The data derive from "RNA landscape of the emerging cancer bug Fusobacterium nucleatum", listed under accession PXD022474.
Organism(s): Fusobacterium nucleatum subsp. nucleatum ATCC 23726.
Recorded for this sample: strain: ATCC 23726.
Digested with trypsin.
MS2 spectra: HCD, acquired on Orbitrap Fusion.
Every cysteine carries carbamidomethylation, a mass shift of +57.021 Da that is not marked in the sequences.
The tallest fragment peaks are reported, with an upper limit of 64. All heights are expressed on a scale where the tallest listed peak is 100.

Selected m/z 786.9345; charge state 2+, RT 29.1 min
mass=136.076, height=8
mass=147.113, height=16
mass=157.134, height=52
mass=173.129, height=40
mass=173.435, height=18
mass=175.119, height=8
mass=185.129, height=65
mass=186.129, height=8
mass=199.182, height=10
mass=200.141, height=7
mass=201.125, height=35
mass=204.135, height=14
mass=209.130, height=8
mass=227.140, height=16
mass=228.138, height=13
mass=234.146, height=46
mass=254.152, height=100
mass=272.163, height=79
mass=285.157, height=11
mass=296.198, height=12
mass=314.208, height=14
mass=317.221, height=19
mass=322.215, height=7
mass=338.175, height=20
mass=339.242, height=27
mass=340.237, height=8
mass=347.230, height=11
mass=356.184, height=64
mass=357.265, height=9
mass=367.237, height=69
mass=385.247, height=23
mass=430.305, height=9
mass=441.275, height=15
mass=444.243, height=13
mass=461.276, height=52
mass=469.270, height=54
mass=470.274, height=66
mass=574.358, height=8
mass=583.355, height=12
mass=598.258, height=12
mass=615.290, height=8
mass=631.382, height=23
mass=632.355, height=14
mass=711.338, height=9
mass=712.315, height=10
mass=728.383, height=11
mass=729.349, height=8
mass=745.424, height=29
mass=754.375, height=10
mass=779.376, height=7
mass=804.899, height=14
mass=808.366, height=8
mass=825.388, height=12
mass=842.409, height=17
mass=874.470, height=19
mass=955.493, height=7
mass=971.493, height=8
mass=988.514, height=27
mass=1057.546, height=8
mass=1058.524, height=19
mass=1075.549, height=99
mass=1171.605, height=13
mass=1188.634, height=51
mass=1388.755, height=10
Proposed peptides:
1. ALSIISNENGINISK [firm, 99%]
Elemental formula: C67H117N19O24
Calculated monoisotopic mass: 1571.8519 Da
Precursor mass error: +1.6 ppm
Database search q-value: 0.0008
From protein: Probable dual-specificity RNA methyltransferase RlmN (rlmN, Q8RFZ9)
Precursor neutral mass: 1571.854 Da
Order taken from the database: A1-L2
Labelled peaks: 147.11 = y1; 234.15 = y2; 347.23 = y3; 461.28 = y4; 574.36 = y5; 631.38 = y6; 745.42 = y7; 874.47 = y8; 988.51 = y9; 1075.55 = y10; 1188.63 = y11; 1388.76 = y13; 185.13 = b2; 272.16 = b3; 385.25 = b4; 444.24 = y4-17; 971.49 = y9-17; 1057.55 = y10-18; 1058.52 = y10-17; 1171.61 = y11-17; 254.15 = b3-18; 367.24 = b4-18; 157.13 = a2; 173.13 = LS-28 internal; 200.14 = IN-28 internal; 201.13 = LS internal; 228.14 = IN internal; 285.16 = NGI internal; 296.20 = LSI-18 internal; 314.21 = LSI internal